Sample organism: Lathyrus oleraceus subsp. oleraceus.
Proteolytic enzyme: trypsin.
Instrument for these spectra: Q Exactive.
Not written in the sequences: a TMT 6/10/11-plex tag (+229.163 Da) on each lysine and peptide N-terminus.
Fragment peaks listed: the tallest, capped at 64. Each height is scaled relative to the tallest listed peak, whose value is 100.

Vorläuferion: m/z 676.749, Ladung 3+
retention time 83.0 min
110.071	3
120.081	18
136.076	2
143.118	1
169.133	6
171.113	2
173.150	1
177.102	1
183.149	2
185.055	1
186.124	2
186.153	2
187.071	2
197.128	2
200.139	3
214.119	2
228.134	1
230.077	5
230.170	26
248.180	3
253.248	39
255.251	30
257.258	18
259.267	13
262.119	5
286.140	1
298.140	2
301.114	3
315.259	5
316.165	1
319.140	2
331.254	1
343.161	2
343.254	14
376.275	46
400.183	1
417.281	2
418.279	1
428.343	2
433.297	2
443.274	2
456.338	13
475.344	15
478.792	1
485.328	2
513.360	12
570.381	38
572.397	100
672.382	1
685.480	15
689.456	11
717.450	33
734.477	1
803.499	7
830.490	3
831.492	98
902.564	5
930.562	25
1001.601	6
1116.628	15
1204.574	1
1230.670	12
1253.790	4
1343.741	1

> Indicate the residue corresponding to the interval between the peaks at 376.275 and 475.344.
The separation is 99.069, consistent with valine (V) at residue mass 99.068.

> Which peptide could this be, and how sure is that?
LIGGFNVADNIIPVK (99%)

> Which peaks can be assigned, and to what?
immonium F (120.081), int(IG-CO) (143.118), int(PV-CO) (169.133), int(IG) (171.113), int(NV-CO) (186.124), int(AD) (187.071), int(PV) (197.128), int(NI-CO) (200.139), int(NV) (214.119), int(NI) (228.134), int(DN) (230.077), whole tag (230.170), int(FN) (262.119), int(VAD) (286.140), int(ADN) (301.114), a1 (315.259), int(GFN) (319.140), int(DNI) (343.161), b1 (343.254), y1 (376.275), int(NVAD) (400.183), a2 (428.343), b2 (456.338), y2 (475.344), b3 (513.360), b4 (570.381), y3 (572.397), y4 (685.480), a5 (689.456), b5 (717.450), a6 (803.499), b6 (831.492), a7 (902.564), b7 (930.562), b8 (1001.601), b9 (1116.628), b10 (1230.670), b11 (1343.741)